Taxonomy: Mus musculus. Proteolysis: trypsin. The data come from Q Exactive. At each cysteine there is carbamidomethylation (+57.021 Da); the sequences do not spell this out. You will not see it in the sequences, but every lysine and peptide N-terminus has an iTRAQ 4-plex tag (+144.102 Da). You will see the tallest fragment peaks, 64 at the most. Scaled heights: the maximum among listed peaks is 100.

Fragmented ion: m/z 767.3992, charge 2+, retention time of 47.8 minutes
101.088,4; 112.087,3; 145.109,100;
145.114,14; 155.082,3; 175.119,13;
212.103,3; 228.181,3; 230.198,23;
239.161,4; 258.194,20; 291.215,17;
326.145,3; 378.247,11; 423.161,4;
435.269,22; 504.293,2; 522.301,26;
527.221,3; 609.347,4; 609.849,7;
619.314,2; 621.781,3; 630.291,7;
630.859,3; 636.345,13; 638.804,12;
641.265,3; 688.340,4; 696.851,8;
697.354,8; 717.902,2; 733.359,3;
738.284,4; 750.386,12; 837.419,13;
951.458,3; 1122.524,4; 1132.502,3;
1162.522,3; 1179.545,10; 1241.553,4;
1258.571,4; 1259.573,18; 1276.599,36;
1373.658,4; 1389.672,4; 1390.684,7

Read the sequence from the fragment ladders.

The precursor's neutral mass is 1532.784 Da, given m/z 767.3992 and charge 2+.

With water plus a proton (19.018) as the starting point, the y ladder from the C-terminus reads:
y1 291.215: +272.197 = K(+144.10)
y2 378.247: +87.032 = S
y3 435.269: +57.022 = G
y4 522.301: +87.032 = S
y5 636.345: +114.044 = N
y6 750.386: +114.041 = N
y7 837.419: +87.033 = S
y8 951.458: +114.039 = N
y10 1122.524: +171.066 = possibly G + N (order not shown)
y11 1179.545: +57.021 = G
y12 1276.599: +97.054 = P
Subtract the last y ion from the whole peptide (MH+): 257.19 = L/I with the terminal +144.10

Result: LPG[gap 171.066]NSNNSGSK, incomplete where a mass is shown. I and L are not distinguished.

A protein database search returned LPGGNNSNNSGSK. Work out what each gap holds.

Gap 171.066 -> GN (171.064)
The whole peptide comes to 1532.779 Da, against 1532.784 measured.

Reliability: 0.99
Explained peaks: tag ion = 145.11; int PG = 155.08; int PGG = 212.10; a1 = 230.20; b1 = 258.19; y1 = 291.22; int PGGN = 326.15; y2 = 378.25; y3 = 435.27; y4-H2O = 504.29; y4 = 522.30; int PGGNNS = 527.22; y5-NH3 = 619.31; y12-NH3^2+ = 630.29; y5 = 636.35; y12^2+ = 638.80; y6-NH3 = 733.36; y6 = 750.39; y7 = 837.42; y8 = 951.46; y10 = 1122.52; y11-NH3 = 1162.52; y11 = 1179.55; y12-NH3 = 1259.57; y12 = 1276.60